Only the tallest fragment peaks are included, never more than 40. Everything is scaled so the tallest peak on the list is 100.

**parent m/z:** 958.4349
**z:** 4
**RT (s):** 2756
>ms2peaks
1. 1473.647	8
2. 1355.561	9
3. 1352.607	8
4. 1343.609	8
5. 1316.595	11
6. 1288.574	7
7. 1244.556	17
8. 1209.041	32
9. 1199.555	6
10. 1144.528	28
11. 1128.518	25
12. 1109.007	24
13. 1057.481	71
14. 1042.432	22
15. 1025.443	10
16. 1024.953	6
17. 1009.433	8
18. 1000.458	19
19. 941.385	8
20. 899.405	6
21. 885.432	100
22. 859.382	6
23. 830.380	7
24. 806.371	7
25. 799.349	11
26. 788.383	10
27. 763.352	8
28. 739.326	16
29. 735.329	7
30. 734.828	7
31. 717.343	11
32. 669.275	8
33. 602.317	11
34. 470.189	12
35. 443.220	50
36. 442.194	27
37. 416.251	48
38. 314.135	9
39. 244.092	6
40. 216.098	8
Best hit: SPEQPAESDTPSELELSGHGPAAEASGAAGDPADADPATK [0.95]
Calculated mass: 3829.7038 Da | Error: +1.7 ppm | Intensity explained: 87% | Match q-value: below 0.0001 | Measured neutral mass: 3829.710 Da | Stretches of unproven order: S1-E3, P5-E7, S8-D9, P11-E13, L14-G20, P21-A22, S26-G27, A35-D36, P37-K40
Peak labels: 885.432 (y9), 1057.481 (y11), 443.220 (y9^2+), 416.251 (y4), 1209.041 (b24^2+), 1144.528 (b23^2+), 442.194 (b4), 1128.518 (y12), 1109.007 (b22^2+), 1042.432 (b10), 1000.458 (y10), 1244.556 (b25^2+), 739.326 (b7), 470.189 (int. PADAD), 799.349 (y18-NH3^2+), 717.343 (y7), 602.317 (y6), 1316.595 (b27^2+), 788.383 (y8), 1355.561 (b13), 314.135 (b3), 216.098 (int. ASG), 941.385 (b9), 1473.647 (b31^2+), 1343.609 (y15), 1024.953 (b20^2+), 244.092 (int. AGD), 1199.555 (y13)

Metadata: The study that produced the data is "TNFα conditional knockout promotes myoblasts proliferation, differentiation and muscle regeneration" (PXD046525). The sample comes from Mus musculus. Conditions of this sample: material: primary myoblasts; genotype: floxed control (Tnf flox); time: 2 days differentiation; extract: cytoplasmic protein fraction. Cleavage enzyme: trypsin. Instrument and fragmentation method: Orbitrap Exploris 480, HCD.